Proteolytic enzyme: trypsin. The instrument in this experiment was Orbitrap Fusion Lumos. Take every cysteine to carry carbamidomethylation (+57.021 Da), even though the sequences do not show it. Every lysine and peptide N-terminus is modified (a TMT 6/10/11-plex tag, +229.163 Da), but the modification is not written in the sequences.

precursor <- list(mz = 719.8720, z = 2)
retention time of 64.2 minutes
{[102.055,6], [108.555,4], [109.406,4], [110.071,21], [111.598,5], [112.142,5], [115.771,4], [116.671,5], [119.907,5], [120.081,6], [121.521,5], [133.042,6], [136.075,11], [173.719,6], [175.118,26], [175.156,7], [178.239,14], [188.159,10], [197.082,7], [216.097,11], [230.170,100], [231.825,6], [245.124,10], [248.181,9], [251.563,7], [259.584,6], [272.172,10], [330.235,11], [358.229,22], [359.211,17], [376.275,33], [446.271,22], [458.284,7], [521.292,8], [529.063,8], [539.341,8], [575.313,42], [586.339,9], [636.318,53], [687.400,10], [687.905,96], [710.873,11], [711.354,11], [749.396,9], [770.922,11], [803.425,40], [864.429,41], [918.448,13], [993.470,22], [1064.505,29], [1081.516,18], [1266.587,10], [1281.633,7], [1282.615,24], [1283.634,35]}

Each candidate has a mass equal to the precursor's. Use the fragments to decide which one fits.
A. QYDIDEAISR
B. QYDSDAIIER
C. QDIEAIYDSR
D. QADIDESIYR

Answer: A (QYDIDEAISR). Matched b and y ions: 13 for A, 7 for B, 4 for C and 3 for D.

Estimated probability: 99%
Assignments: E immonium at 102.055, Y immonium at 136.075, y1 at 175.118, cleaved tag at 230.170, y2-NH3 at 245.124, a1 at 330.235, b1 at 358.229, y4 at 446.271, b2 at 521.292, y5 at 575.313, b3 at 636.318, p-H2O²⁺ at 710.873, p-NH3²⁺ at 711.354, b4 at 749.396, y7 at 803.425, b5 at 864.429, y8 at 918.448, b6 at 993.470, b7 at 1064.505, y9 at 1081.516